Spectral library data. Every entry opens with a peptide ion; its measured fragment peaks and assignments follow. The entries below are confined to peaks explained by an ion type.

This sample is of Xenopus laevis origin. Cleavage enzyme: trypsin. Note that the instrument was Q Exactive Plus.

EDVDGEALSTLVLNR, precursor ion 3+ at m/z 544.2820
mz[802.477] = 37 y7, mz[716.272] = 12 b7, mz[715.444] = 25 y6, mz[698.257] = 6 b7-H2O, mz[645.233] = 3 b6
mz[627.224] = 3 b6-H2O, mz[614.397] = 30 y5, mz[501.312] = 100 y4, mz[441.157] = 2 b4-H2O, mz[402.245] = 44 y3
mz[385.218] = 4 y3-NH3, mz[373.134] = 15 internal DGEA, mz[326.133] = 8 b3-H2O, mz[302.098] = 12 internal DGE, mz[289.161] = 13 y2
mz[272.133] = 4 y2-NH3, mz[258.108] = 12 internal GEA, mz[245.076] = 13 b2, mz[227.066] = 13 b2-H2O, mz[217.080] = 3 a2
mz[215.139] = 3 internal TL, mz[215.102] = 7 internal DV, mz[213.159] = 4 internal LV, mz[201.086] = 6 internal EA, mz[187.143] = 9 internal TL-CO
mz[187.107] = 7 internal DV-CO, mz[187.071] = 12 internal GE, mz[185.164] = 8 internal LV-CO, mz[175.119] = 15 y1, mz[158.093] = 2 y1-NH3
ID confidence: 0.99